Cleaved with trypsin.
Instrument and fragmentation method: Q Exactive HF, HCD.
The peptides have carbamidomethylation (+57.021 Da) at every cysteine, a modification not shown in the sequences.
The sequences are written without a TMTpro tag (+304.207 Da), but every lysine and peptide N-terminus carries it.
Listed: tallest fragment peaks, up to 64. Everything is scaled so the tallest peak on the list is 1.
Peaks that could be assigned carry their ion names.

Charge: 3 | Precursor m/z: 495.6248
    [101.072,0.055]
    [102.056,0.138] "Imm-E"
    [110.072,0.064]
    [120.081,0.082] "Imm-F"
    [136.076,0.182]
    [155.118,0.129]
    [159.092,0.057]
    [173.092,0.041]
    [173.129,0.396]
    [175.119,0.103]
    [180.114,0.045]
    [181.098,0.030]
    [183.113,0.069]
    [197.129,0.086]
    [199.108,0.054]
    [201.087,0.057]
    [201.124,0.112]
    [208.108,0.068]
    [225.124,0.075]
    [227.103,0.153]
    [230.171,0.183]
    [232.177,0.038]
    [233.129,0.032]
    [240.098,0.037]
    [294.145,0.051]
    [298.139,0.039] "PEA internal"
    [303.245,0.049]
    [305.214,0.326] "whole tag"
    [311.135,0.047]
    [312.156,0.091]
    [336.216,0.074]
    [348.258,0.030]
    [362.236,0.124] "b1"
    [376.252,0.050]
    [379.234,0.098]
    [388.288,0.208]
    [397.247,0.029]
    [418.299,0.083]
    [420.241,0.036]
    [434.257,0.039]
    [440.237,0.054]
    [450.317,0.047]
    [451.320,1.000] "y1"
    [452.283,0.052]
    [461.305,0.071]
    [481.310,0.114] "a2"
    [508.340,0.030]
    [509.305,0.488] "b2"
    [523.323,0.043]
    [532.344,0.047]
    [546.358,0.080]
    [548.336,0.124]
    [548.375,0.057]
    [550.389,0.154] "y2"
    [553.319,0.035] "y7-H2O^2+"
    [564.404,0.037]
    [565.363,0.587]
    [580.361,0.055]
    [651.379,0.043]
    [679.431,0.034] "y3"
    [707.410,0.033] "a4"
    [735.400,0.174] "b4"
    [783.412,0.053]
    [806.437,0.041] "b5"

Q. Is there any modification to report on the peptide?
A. Nope.

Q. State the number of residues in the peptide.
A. 8 residues long.

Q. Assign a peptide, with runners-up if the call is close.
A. GFPEAEVK (prob. 99%)

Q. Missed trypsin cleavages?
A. None.

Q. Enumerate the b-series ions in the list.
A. b1, b2, b4 and b5.